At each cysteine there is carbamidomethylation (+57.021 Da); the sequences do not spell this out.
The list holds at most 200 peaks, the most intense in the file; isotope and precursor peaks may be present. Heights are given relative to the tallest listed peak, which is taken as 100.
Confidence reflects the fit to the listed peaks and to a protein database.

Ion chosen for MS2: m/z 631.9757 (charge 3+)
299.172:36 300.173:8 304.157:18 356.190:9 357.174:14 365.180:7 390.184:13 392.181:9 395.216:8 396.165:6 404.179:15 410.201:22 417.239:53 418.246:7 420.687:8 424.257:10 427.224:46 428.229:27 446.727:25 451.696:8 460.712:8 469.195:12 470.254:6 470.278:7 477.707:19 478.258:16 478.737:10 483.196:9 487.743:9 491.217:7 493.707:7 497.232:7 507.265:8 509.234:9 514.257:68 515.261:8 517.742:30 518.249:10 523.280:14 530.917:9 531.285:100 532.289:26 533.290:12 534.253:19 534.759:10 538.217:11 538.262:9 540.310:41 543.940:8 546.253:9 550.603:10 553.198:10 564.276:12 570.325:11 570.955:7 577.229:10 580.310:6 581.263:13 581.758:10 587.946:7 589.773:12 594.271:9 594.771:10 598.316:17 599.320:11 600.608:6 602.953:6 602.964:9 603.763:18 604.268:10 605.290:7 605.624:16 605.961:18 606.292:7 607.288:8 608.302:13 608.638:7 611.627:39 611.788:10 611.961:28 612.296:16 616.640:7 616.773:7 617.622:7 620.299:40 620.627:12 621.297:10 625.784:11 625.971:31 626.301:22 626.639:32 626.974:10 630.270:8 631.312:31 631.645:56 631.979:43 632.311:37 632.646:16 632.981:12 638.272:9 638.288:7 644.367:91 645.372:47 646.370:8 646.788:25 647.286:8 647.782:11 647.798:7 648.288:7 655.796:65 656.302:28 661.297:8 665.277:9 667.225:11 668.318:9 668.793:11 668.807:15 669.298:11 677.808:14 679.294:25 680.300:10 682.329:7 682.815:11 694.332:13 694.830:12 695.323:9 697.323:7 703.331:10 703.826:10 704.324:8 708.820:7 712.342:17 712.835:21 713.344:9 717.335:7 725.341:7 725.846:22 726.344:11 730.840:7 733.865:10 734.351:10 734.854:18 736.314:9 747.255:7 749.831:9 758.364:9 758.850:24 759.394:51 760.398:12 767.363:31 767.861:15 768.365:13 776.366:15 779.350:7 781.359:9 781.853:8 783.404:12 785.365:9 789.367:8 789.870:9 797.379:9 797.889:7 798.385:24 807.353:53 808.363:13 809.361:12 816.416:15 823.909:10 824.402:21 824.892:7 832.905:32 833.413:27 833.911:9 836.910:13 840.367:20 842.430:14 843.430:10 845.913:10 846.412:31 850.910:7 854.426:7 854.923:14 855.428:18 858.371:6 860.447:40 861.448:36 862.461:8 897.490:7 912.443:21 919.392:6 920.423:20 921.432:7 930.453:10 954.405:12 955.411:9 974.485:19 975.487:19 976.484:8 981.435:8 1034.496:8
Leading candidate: ANLQIDQINTDLNLER plus an aluminium ion in place of three protons (+23.958 Da), site not determined
Est. probability: 0.90
Could also be: none in contention
Source protein: Myosin-9 (MYH9, P35579); Organism: Homo sapiens; Precursor neutral mass: 1892.905 Da
Marked peaks:
b3 299.172
b3 iso1 300.173
y2 304.157
int(NLQ) 356.190
int(NLE) 357.174
b4-NH3 410.201
y3 417.239
y3 iso1 418.246
b4 427.224
b4 iso1 428.229
y8-H2O++ 478.737
y8++ 487.743
y4-NH3 514.257
y4-NH3 iso1 515.261
b5-NH3 523.280
y4 531.285
y4 iso1 532.289
y4 iso2 533.290
b5 540.310
p-H2O+++ 625.971
p-H2O+++ iso1 626.301
p-H2O+++ iso2 626.639
p-H2O+++ iso3 626.974
p+++ 631.979
p+++ iso1 632.311
p+++ iso2 632.646
p+++ iso3 632.981
y5 644.367
y5 iso1 645.372
y5 iso2 646.370
y11-H2O++ 668.807
y11-NH3++ 669.298
y11++ 677.808
b6 679.294
b6 iso1 680.300
y12-H2O++ 725.341
y12-NH3++ 725.846
y12-NH3++ iso1 726.344
y12++ 734.351
y12++ iso1 734.854
y6 759.394
y6 iso1 760.398
y13-H2O++ 789.367
y13-NH3++ 789.870
y13++ 798.385
b7 807.353
b7 iso1 808.363
b7 iso2 809.361
y7-H2O 842.430
y7-H2O iso1 843.430
y14-H2O++ 845.913
y14-NH3++ 846.412
y14++ 854.923
y14++ iso1 855.428
y7 860.447
y7 iso1 861.448
b8 920.423
b8 iso1 921.432
y8 974.485
y8 iso1 975.487
y8 iso2 976.484
b9 1034.496

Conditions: The analysed material came from Homo sapiens. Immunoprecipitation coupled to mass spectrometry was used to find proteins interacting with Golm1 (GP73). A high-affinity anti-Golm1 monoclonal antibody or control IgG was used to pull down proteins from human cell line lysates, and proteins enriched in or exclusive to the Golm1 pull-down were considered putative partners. Experimental condition: strain: NCI-H295R; treatment: control IgG pull-down; extract: immunoprecipitation. The digestion used trypsin. The peptides were measured on Bruker Daltonics timsTOF series.